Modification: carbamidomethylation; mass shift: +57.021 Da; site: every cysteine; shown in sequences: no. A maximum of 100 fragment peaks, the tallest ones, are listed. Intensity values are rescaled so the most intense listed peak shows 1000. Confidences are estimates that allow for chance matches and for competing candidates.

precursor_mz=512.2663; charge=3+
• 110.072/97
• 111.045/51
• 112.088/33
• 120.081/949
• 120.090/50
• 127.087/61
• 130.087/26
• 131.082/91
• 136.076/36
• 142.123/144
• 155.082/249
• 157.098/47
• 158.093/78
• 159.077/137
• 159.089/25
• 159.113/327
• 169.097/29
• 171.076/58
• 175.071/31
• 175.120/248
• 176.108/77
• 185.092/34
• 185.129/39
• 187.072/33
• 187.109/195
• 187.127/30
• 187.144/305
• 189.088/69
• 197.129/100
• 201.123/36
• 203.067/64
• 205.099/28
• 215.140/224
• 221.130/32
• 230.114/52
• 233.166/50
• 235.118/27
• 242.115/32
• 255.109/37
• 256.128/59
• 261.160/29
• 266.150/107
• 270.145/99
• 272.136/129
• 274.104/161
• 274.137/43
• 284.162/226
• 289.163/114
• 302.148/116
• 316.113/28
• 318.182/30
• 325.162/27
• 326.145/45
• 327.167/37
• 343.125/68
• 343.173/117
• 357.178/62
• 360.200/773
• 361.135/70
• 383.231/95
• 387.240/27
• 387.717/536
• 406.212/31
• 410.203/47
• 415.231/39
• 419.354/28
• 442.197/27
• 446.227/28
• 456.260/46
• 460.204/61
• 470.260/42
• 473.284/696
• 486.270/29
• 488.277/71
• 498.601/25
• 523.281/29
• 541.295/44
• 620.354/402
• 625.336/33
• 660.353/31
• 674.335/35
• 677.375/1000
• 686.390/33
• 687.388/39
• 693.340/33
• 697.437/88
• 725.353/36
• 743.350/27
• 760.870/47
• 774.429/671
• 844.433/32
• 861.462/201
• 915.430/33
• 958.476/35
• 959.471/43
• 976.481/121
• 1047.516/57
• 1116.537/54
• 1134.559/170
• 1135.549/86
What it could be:
- ITSVSADSPGFLANR | 99%
Chemical formula: C66H107N19O23
Intensity explained: 81%
Bond coverage: 12 of 14
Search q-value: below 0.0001
From protein: 3-hydroxybutyryl-CoA dehydrogenase (FUG_LOCUS104036, A0A2H3FLK2)
Protein positions: 214-228
Order not shown by the fragments: I1-T2, S3-V4
Explained peaks: {"175.120": "y1+", "289.163": "y2+", "360.200": "y3+", "473.284": "y4+", "620.354": "y5+", "677.375": "y6+", "774.429": "y7+", "387.717": "y7++", "861.462": "y8+", "976.481": "y9+", "1047.516": "y10+", "1134.559": "y11+", "215.140": "b2+", "488.277": "b5+", "674.335": "b7+", "158.093": "y1-NH3+", "272.136": "y2-NH3+", "343.173": "y3-NH3+", "456.260": "y4-NH3+", "660.353": "y6-NH3+", "844.433": "y8-NH3+", "958.476": "y9-H2O+", "1116.537": "y11-H2O+", "197.129": "b2-H2O+", "284.162": "b3-H2O+", "383.231": "b4-H2O+", "470.260": "b5-H2O+", "541.295": "b6-H2O+", "187.144": "a2+", "127.087": "PG-CO internal", "131.082": "SA-CO internal", "155.082": "PG internal", "157.098": "SP-CO internal", "159.077": "SA internal", "159.113": "SV-CO internal", "169.097": "SV-H2O internal", "171.076": "TS-H2O internal", "175.071": "DS-CO internal", "185.092": "SP internal", "185.129": "LA internal", "187.072": "AD internal", "187.109": "SV internal", "189.088": "TS internal", "203.067": "DS internal", "205.099": "GF internal", "233.166": "FL-CO internal", "242.115": "SPG internal", "261.160": "FL internal", "274.104": "SAD internal", "318.182": "GFL internal", "361.135": "SADS internal", "486.270": "PGFLA internal", "112.088": "R-NH3 immonium", "120.081": "F immonium"}

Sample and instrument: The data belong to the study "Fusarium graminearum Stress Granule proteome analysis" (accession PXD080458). The material is from Fusarium graminearum. Recorded for this sample: extract: stress granule-enriched fraction. Digestion of the proteins employed trypsin. Mass spectrometer: Q Exactive.